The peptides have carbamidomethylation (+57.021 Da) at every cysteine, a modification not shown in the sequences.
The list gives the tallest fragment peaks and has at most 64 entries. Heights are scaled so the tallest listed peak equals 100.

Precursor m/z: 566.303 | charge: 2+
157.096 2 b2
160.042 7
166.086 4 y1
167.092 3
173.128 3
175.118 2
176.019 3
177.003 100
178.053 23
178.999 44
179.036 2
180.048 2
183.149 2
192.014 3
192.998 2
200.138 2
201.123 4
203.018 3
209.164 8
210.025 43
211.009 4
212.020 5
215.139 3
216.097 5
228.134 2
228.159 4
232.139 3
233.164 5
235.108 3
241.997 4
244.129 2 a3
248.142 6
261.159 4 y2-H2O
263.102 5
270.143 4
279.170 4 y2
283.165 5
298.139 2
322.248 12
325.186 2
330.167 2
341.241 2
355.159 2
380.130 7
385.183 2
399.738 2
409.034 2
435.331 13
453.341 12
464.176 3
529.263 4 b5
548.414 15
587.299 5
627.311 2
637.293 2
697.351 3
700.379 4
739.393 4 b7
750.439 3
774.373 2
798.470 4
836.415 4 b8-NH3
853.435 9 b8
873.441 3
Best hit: GVDKEPLNLF (low, 60%) or something unlisted (low, 40%)
Neutral mass: 1130.591 Da

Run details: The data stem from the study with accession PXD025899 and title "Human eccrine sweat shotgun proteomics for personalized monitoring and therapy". The sample was obtained from Homo sapiens. Digestion was done with trypsin. For these measurements the instrument was Q Exactive Plus. These are deconvoluted peaks, so an ion of higher charge, the precursor included, can appear at its 1+ m/z.